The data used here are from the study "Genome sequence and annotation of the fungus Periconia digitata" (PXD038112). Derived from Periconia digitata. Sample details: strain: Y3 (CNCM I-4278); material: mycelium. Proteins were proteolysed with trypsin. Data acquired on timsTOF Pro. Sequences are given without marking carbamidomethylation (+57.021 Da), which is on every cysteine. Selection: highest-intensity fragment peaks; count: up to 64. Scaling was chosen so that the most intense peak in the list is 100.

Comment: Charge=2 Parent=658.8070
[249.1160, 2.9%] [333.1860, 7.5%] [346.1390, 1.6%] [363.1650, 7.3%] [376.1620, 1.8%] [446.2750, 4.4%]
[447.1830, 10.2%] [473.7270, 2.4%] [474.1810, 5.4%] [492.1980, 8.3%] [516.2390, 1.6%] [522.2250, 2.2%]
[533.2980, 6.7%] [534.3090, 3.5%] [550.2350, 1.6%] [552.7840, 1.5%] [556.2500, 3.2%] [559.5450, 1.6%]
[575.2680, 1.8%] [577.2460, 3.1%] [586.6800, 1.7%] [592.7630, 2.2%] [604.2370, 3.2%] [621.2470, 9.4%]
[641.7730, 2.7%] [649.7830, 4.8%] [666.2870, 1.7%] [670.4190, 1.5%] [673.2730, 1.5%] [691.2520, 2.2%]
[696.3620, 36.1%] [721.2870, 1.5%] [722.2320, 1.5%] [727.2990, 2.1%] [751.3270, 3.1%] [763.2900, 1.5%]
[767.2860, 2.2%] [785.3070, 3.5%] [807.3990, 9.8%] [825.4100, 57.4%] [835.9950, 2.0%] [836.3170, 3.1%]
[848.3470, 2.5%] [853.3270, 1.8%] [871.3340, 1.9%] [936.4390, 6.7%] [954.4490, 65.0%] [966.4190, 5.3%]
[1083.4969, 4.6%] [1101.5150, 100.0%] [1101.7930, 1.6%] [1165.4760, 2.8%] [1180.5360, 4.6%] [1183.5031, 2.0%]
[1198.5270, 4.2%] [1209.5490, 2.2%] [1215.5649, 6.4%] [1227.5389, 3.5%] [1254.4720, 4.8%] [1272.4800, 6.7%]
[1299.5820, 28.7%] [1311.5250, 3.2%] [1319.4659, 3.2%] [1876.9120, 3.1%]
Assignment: TNFEEYSLWK [0.99]
Modifications: none; Formula: C62H85N13O19; Calculated mass: 1315.6085 Da; Error: -6.8 ppm; Explained intensity: 70%; Protein match: Elongation factor 1-gamma (PDIGIT_LOCUS9541, A0A9W4XWR3); Species: Periconia digitata; Measured neutral mass: 1315.599 Da; Order taken from the database: W9-K10
Identified fragments:
ion	m/z
y2	333.1860
b3-NH3	346.1390
b3	363.1650
y3	446.2750
b4	492.1980
y4	533.2980
b5-NH3	604.2370
b5	621.2470
y5	696.3620
b6-NH3	767.2860
y6-H2O	807.3990
y6	825.4100
b7-H2O	853.3270
b7	871.3340
y7-H2O	936.4390
y7	954.4490
b8-H2O	966.4190
y8-H2O	1083.4969
y8	1101.5150
y9-NH3	1198.5270
y9	1215.5649